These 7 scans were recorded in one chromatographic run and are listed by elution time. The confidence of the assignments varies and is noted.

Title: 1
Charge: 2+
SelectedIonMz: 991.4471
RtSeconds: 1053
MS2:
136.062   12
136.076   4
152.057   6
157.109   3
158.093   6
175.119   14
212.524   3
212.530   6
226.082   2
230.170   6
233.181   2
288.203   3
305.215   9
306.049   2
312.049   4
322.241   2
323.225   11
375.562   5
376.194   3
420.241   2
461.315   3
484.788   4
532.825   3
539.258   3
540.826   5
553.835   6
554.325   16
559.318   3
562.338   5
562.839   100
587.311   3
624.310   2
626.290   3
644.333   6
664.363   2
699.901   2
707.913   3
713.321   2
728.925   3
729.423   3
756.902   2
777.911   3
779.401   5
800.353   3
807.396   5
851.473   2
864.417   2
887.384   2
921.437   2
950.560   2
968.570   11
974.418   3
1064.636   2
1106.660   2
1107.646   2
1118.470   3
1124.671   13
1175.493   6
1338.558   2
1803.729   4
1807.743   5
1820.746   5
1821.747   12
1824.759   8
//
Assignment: (+304.21)-NQ(-17.03)GGYGGSSSSSSYGSGR
ID confidence: 60%
Other candidates: (+304.21)-N(-17.03)QGGYGGSSSSSSYGSGR 15%
The doubt is over which residue is modified.
Peak annotations (best match): 136.076 (imm Y); 157.109 (y(1)-H2O); 158.093 (y(1)-NH3); 175.119 (y(1)); 226.082 (int Q(-17.03)GG); 305.215 (cleaved tag); 376.194 (y(4)); 539.258 (y(5)); 559.318 (a(3)); 587.311 (b(3)); 626.290 (y(6)); 644.333 (b(4)); 713.321 (y(7)); 779.401 (a(5)); 800.353 (y(8)); 807.396 (b(5)); 864.417 (b(6)); 887.384 (y(9)); 921.437 (b(7)); 974.418 (y(10)); 1118.470 (y(12)); 1175.493 (y(13)); 1338.558 (y(14))

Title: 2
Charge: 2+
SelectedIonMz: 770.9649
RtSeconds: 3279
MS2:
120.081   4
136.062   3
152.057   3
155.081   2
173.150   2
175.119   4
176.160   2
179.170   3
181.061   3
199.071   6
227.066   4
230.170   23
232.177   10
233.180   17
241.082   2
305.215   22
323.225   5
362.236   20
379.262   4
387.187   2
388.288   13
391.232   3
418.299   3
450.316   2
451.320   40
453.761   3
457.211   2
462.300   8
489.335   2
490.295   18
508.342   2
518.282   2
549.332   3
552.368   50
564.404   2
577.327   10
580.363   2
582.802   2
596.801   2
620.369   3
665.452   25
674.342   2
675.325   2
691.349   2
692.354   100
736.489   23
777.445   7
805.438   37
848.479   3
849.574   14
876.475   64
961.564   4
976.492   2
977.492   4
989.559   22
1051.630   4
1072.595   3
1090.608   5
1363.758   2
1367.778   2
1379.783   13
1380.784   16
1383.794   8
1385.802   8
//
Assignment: (+304.21)-GQSDLAITK(+304.21)
ID confidence: 75%
Peak annotations: 305.215 (cleaved tag); 362.236 (b(1)); 387.187 (int SDLA); 451.320 (y(1)); 462.300 (a(2)); 490.295 (b(2)); 549.332 (a(3)); 552.368 (y(2)); 577.327 (b(3)); 665.452 (y(3)); 674.342 (b(4)-H2O); 675.325 (b(4)-NH3); 692.354 (b(4)); 736.489 (y(4)); 777.445 (a(5)); 805.438 (b(5)); 848.479 (a(6)); 849.574 (y(5)); 876.475 (b(6)); 961.564 (a(7)); 989.559 (b(7)); 1051.630 (y(7)); 1072.595 (b(8)-H2O); 1090.608 (b(8))

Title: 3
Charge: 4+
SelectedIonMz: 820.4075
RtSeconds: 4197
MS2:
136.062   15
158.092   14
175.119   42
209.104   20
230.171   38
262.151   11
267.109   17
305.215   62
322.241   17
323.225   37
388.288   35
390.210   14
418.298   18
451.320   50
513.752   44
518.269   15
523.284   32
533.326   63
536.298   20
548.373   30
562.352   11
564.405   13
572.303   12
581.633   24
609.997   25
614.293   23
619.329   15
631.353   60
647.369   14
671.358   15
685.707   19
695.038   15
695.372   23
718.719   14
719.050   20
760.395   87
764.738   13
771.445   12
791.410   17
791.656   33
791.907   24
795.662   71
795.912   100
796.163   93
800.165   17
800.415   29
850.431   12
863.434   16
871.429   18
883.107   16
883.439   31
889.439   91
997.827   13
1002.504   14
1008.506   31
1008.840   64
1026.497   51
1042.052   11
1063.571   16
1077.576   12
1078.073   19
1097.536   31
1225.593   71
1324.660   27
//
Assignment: (+304.21)-LDNARQS(+79.97)AERNSNLVGAAHEELQQSR as its M+1 isotope
ID confidence: 80%
Other candidates: (+304.21)-LDNARQSAERNS(+79.97)NLVGAAHEELQQSR as its M+1 isotope 15%
The doubt is over which residue is modified.
Protein's organism: Mus musculus
Peak annotations (best match): 158.092 (y(1)-NH3); 175.119 (y(1)); 209.104 (int AH); 262.151 (y(2)); 267.109 (int HE); 305.215 (cleaved tag); 390.210 (y(3)); 418.298 (b(1)); 513.752 (y(8)^2); 518.269 (y(4)); 533.326 (b(2)); 536.298 (b(7)-H3PO4^2); 614.293 (b(13)^3); 631.353 (y(5)); 647.369 (b(3)); 760.395 (y(6)); 795.662 (precursor-H3PO4^4); 795.912 (precursor-H3PO4^4+i); 796.163 (precursor-H3PO4^4+2i); 871.429 (y(7)-H2O); 889.439 (y(7)); 1026.497 (y(8)); 1042.052 (b(17)-H3PO4^2); 1077.576 (b(18)-H3PO4^2); 1078.073 (b(18)-H3PO4^2+i); 1097.536 (y(9)); 1225.593 (y(11)); 1324.660 (y(12))

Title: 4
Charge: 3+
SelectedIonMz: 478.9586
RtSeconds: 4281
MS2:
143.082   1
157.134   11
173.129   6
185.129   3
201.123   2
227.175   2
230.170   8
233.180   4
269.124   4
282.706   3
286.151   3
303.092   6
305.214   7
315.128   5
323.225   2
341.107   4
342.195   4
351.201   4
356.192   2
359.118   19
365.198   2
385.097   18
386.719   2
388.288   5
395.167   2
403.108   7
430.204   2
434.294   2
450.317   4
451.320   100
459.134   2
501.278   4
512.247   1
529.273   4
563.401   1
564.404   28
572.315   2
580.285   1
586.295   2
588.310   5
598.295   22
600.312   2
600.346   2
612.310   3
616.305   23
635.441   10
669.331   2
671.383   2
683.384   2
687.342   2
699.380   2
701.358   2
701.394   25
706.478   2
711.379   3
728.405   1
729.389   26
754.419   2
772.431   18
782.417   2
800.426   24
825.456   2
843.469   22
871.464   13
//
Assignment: ERSGVSLAALK(+304.21)
ID confidence: 99%
Formula: C56[13C]7H112N16[15N]2O19 | Calculated monoisotopic mass: 1433.8527 Da | Intensity explained: 75%
Peak annotations: 143.082 (int AA); 157.134 (int LA-CO); 173.129 (int SL-CO); 185.129 (int LA); 201.123 (int SL); 269.124 (b(2)-NH3); 282.706 (y(2)^2); 286.151 (b(2)); 305.214 (cleaved tag); 356.192 (b(7)-H2O^2); 365.198 (b(7)^2); 430.204 (b(4)); 434.294 (y(1)-NH3); 451.320 (y(1)); 501.278 (a(5)); 512.247 (b(5)-NH3); 529.273 (b(5)); 564.404 (y(2)); 588.310 (a(6)); 598.295 (b(6)-H2O); 616.305 (b(6)); 635.441 (y(3)); 701.394 (a(7)); 706.478 (y(4)); 711.379 (b(7)-H2O); 729.389 (b(7)); 772.431 (a(8)); 782.417 (b(8)-H2O); 800.426 (b(8)); 843.469 (a(9)); 871.464 (b(9))

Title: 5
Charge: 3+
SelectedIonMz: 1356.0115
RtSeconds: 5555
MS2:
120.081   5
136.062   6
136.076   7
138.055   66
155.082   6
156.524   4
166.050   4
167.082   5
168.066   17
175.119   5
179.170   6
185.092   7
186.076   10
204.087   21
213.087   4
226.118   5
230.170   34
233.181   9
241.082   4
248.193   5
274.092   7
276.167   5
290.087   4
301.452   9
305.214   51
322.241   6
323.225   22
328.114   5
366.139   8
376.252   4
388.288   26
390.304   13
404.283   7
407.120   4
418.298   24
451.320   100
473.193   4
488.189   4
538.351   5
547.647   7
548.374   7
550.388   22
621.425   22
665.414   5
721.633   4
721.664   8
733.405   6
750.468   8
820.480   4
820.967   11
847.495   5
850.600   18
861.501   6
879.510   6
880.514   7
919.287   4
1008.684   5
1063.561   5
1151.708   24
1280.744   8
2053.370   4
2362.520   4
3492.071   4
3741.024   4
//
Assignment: (+304.21)-IK(+304.21)WDEQTSNTK(+304.21)GDDDEES(+79.97)DEEAVK(+304.21) as its M+1 isotope
ID confidence: 75%
Other candidates: (+304.21)-IK(+304.21)WDEQTS(+79.97)NTK(+304.21)GDDDEESDEEAVK(+304.21) as its M+1 isotope 5%; (+304.21)-IK(+304.21)WDEQT(+79.97)SNTK(+304.21)GDDDEESDEEAVK(+304.21) as its M+1 isotope 5%
The doubt is over which residue is modified.
Protein's organism: Mus musculus
Peak annotations (best match): 305.214 (cleaved tag); 390.304 (a(1)); 418.298 (b(1)); 451.320 (y(1)); 550.388 (y(2)); 621.425 (y(3)); 750.468 (y(4)); 850.600 (b(2)); 861.501 (y(5)-H2O); 879.510 (y(5)); 880.514 (y(5)+i); 1008.684 (a(3)); 1063.561 (y(7)-H3PO4); 1151.708 (b(4)); 1280.744 (b(5))

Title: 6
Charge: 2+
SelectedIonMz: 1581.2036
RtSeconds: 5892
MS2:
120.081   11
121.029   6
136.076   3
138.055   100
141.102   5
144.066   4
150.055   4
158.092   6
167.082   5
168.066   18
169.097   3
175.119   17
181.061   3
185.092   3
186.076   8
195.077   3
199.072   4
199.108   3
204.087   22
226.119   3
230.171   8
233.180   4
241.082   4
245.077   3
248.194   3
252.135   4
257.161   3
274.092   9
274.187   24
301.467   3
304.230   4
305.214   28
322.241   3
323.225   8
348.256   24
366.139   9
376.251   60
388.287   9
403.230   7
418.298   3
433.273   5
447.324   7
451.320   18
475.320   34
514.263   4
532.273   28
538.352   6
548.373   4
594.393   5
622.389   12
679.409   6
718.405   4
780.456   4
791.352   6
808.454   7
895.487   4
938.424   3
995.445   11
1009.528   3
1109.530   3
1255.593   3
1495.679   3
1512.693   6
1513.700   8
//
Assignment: (+304.21)-AVFGESGGGGGS(+79.97)GEDEQFLGFGSDEEVR as its M+1 isotope
ID confidence: 90%
Formula: C125[13C]7H196N33[15N]2O53P | Calculated monoisotopic mass: 3159.3631 Da | Intensity explained: 53% | Protein's organism: Mus musculus
Peak annotations: 120.081 (imm F); 158.092 (y(1)-NH3); 175.119 (y(1)); 245.077 (int ED); 257.161 (y(2)-NH3); 274.187 (y(2)); 305.214 (cleaved tag); 348.256 (a(1)); 376.251 (b(1)); 403.230 (y(3)); 447.324 (a(2)); 475.320 (b(2)); 514.263 (y(4)-H2O); 532.273 (y(4)); 594.393 (a(3)); 622.389 (b(3)); 679.409 (b(4)); 780.456 (a(5)); 791.352 (y(7)); 808.454 (b(5)); 895.487 (b(6)); 938.424 (y(8)); 995.445 (y(9)); 1009.528 (b(8)); 1255.593 (y(11)); 1495.679 (y(13)-NH3); 1512.693 (y(13)); 1513.700 (y(13)+i)

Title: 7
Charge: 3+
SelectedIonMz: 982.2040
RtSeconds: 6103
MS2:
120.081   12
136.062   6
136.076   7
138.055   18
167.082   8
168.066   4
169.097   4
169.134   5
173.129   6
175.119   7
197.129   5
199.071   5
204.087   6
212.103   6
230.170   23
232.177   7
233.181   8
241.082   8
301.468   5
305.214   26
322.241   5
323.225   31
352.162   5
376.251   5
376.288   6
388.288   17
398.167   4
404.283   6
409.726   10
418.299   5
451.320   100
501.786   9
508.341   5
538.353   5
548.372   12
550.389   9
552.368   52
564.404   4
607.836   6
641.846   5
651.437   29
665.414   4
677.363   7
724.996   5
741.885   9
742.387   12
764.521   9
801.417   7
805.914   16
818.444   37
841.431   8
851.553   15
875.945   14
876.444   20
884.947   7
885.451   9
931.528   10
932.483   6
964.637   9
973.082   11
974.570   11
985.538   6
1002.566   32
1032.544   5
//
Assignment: (+304.21)-RNQDLAPNS(+79.97)AEQASILSLVTK(+304.21) as its M+1 isotope
ID confidence: 99%
Formula: C111[13C]14H214N31[15N]4O43P | Calculated monoisotopic mass: 2942.5723 Da | Intensity explained: 57% | Protein's organism: Mus musculus
Peak annotations: 169.097 (int AP); 212.103 (int PN); 305.214 (cleaved tag); 409.726 (b(4)^2); 451.320 (y(1)); 501.786 (b(6)^2); 552.368 (y(2)); 641.846 (b(9)-H3PO4^2); 651.437 (y(3)); 677.363 (b(10)-H3PO4^2); 741.885 (b(11)-H3PO4^2); 742.387 (b(11)-H3PO4^2+i); 764.521 (y(4)); 801.417 (b(4)-NH3); 805.914 (b(12)-H3PO4^2); 818.444 (b(4)); 841.431 (b(13)-H3PO4^2); 851.553 (y(5)); 884.947 (b(14)-H3PO4^2); 885.451 (b(14)-H3PO4^2+i); 931.528 (b(5)); 964.637 (y(6)); 974.570 (a(6)); 985.538 (b(6)-NH3); 1002.566 (b(6))

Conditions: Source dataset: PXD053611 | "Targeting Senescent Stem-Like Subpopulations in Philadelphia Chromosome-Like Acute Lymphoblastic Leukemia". Source species: Mus musculus. The study looks for mechanisms of therapeutic escape in CRLF2-rearranged Ph-like acute lymphoblastic leukemia patient-derived xenografts treated in vivo with the JAK inhibitor ruxolitinib. Leukemia cells harvested at five treatment timepoints from two xenograft models were combined in one TMT16 phosphoproteomics pool. The pool was fractionated, and each run is one fraction. Sample conditions: run type: fraction series; material: leukemia cells from xenograft; health: CRLF2-rearranged Ph-like B-cell acute lymphoblastic leukemia; treatment: ruxolitinib in vivo; extract: TiO2 phosphopeptide enrichment; mixed channels: ruxolitinib 0, 3, 7, 28, 56 days in two xenograft models; fraction: 20. Digestion enzyme: trypsin. Instrument = Q Exactive HF; fragmentation = HCD.